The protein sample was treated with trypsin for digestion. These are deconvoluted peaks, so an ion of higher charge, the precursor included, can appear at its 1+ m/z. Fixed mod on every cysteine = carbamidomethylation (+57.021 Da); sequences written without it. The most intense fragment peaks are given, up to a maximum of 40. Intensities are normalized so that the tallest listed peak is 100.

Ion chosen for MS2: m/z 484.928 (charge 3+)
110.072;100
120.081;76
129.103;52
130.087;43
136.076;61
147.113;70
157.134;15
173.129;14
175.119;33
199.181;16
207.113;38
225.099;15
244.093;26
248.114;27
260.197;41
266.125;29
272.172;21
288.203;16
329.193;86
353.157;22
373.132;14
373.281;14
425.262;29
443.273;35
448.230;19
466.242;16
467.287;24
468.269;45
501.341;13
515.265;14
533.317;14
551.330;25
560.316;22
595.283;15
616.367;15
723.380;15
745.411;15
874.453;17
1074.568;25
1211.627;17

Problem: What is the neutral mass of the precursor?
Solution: It comes to 1451.762 Da, via (m/z − 1.00728) × 3.

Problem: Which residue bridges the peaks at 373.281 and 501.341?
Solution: Difference 128.060, in line with glutamine (Q) (residue mass 128.059).

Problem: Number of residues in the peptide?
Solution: Number of residues: 13.

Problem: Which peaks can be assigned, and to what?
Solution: {"147.113": "y1 +K", "260.197": "y2 +L", "373.281": "y3 +L", "501.341": "y4 +Q", "616.367": "y5 +D", "745.411": "y6 +E", "874.453": "y7 +E", "1074.568": "y9 +SL", "1211.627": "y10 +H", "466.242": "b5", "129.103": "y1-H2O", "130.087": "y1-NH3", "448.230": "b5-H2O", "266.125": "internal GAH", "353.157": "internal GAHS", "110.072": "imm. H"}

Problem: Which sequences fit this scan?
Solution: LGAHSLEEDQLLK [99%]

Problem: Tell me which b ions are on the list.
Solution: b5.

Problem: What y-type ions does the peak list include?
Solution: y1, y2, y3, y4, y5, y6, y7, y9 and y10.

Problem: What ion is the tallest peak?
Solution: That's imm. H at m/z 110.072, in other words the immonium ion of histidine.

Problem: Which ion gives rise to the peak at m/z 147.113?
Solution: The ion y1 accounts for m/z 147.113: the last residue (K), charge 1+.